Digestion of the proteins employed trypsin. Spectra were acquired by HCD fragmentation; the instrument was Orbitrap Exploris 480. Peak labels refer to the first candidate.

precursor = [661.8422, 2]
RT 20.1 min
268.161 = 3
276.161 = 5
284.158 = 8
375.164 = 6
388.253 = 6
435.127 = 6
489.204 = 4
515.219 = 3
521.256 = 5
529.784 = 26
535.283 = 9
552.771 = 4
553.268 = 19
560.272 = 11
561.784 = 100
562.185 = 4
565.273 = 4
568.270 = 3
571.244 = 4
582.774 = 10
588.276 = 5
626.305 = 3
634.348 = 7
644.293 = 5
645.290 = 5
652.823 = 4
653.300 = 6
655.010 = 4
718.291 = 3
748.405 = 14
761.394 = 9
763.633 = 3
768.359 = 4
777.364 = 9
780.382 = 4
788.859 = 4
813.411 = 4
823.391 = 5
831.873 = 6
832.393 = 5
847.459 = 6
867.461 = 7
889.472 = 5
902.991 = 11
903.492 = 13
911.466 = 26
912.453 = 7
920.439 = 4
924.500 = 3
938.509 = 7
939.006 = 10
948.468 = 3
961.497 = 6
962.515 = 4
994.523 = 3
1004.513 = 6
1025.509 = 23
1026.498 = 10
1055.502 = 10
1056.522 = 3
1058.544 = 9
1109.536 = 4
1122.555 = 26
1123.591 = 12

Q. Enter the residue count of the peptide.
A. The peptide has 12 residues.

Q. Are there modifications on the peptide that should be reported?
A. Yes, it is modified: oxidation on M8.

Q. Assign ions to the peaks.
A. {"388.253": "y(4)", "535.283": "y(5) +M(ox)", "634.348": "y(6) +V", "748.405": "y(7) +N", "911.466": "y(8) +Y", "1025.509": "y(9) +N", "1122.555": "y(10) +P", "561.784": "y(10)++", "529.784": "y(10)-CH4SO++", "553.268": "y(10)-NH3++", "375.164": "internal-PNY", "588.276": "internal-PNYNV"}

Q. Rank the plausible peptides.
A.
#1 SIPNYNVM(ox)GLAK, probability 99%

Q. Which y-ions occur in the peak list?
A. y4, y5, y6, y7, y8, y9 and y10.

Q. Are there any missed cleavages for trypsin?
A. It has none.

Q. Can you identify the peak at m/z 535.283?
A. Identity of m/z 535.283: y(5) - the last 5 residues (MGLAK), charge 1+.